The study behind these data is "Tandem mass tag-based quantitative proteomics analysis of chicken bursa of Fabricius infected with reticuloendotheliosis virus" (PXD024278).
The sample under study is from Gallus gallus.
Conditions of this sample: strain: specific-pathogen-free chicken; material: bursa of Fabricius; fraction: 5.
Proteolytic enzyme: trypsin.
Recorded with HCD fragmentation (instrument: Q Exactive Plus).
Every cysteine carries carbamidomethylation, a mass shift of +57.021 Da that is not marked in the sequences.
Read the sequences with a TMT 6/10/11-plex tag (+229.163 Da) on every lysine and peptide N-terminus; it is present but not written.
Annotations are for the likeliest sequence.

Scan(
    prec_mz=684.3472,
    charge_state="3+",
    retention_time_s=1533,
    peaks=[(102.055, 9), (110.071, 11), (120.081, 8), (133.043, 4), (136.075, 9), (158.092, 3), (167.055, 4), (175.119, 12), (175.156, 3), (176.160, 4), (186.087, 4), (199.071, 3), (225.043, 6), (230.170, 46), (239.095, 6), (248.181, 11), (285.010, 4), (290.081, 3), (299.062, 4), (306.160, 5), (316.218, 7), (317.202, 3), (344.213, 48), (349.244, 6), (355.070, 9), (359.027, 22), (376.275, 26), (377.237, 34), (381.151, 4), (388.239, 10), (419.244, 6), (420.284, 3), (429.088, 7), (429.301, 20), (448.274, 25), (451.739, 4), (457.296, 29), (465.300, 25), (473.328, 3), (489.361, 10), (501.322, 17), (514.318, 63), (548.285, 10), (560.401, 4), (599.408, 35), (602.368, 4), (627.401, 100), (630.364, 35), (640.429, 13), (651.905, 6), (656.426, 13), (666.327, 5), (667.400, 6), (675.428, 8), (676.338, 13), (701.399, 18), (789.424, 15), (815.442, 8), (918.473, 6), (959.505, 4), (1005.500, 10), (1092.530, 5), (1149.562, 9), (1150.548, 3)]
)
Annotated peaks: 175.119: y1+ | 306.160: y2+ | 419.244: y3+ | 548.285: y4+ | 676.338: y5+ | 789.424: y6+ | 918.473: y7+ | 1005.500: y8+ | 1092.530: y9+ | 1149.562: y10+ | 317.202: b1+ | 388.239: b2+ | 501.322: b3+ | 630.364: b4+ | 701.399: b5+ | 815.442: b6+ | 959.505: b8+ | 158.092: y1-NH3+ | 473.328: a3+ | 602.368: a4+ | 102.055: E immonium | 230.170: tag ion
Call: SALEANSGSSELQEIMR (99%)
Modified residues: only the fixed ones
Elemental formula: C81[13C]4H144N23[15N]O32S
Precursor mass error: -0.3 ppm
Explained intensity: 29%
Bonds covered: 16 of 16
Protein: Epidermal growth factor receptor kinase substrate 8 (EPS8, A0A8V0YGX8)
Protein positions: 800-816
Protein's organism: Gallus gallus
Measured neutral mass: 2050.020 Da
Order not fixed by the main ion series: none